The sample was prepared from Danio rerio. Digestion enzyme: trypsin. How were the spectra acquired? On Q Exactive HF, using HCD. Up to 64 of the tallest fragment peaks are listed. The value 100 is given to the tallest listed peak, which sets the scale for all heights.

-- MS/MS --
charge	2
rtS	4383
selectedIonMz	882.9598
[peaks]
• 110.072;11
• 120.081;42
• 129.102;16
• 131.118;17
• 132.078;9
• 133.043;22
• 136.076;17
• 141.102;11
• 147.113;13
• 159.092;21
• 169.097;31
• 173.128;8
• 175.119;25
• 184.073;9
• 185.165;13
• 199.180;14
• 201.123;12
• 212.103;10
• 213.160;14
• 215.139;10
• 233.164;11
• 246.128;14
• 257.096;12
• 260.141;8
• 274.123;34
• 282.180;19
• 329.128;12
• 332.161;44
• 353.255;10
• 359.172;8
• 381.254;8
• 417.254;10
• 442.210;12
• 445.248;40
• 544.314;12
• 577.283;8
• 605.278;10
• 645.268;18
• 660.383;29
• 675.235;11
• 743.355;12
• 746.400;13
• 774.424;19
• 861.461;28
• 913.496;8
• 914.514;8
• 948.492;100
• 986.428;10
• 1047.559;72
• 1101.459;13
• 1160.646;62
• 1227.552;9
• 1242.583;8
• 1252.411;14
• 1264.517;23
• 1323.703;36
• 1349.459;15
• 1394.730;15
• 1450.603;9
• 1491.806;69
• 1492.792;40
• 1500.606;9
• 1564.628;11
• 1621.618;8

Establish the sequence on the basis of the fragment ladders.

Converting the precursor at m/z 882.9598 (2+) to neutral mass gives 1763.905 Da.

Reading the y ions from the C-terminus, with water plus a proton (19.018) as the start:
y1 175.119: +156.101 = R
y ion 660.383: +485.264 = a gap, not read here
y ion 774.424: +114.041 = N
y ion 861.461: +87.037 = S
y ion 948.492: +87.031 = S
y ion 1047.559: +99.067 = V
y ion 1160.646: +113.087 = L/I
y ion 1323.703: +163.057 = Y
y ion 1394.730: +71.027 = A
The whole peptide (MH+) lies 370.18 above the last y ion, matching a gap, not read here

b series, read from the N-terminus, starting from a proton (1.007):
b2 274.123: +273.116 = a gap consistent with C(+57.02) + L/I, or S + W
b4 442.210: +168.087 = a gap consistent with A + P
b5 605.278: +163.068 = Y

Joining the ladders at b 274.123 and y 1394.730: 97.07 = P

These steps get as far as <273.116>PAYLVSSN<485.264>R, leaving the gaps open. I and L are not distinguished.

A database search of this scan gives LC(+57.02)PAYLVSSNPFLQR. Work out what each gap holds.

273.116: LC(+57.02), 273.115 by calculation
485.264: PFLQ, 485.264 by calculation
The peptide's calculated mass is 1763.903 Da.

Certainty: 99%
Peak assignments: 120.081 is imm. F, 133.043 is imm. C(cam), 136.076 is imm. Y, 141.102 is internal-PA-CO, 169.097 is internal-PA, 175.119 is y(1), 185.165 is internal-LV-CO, 212.103 is internal-NP, 213.160 is internal-LV, 246.128 is a(2), 274.123 is b(2), 329.128 is internal-C(+57.02)PA, 332.161 is internal-PAY, 359.172 is internal-NPF, 442.210 is b(4), 445.248 is internal-PAYL, 544.314 is internal-PAYLV, 577.283 is a(5), 605.278 is b(5), 660.383 is y(5), 746.400 is y(13)^2, 774.424 is y(6), 861.461 is y(7), 948.492 is y(8), 1047.559 is y(9), 1160.646 is y(10), 1323.703 is y(11), 1394.730 is y(12), 1491.806 is y(13)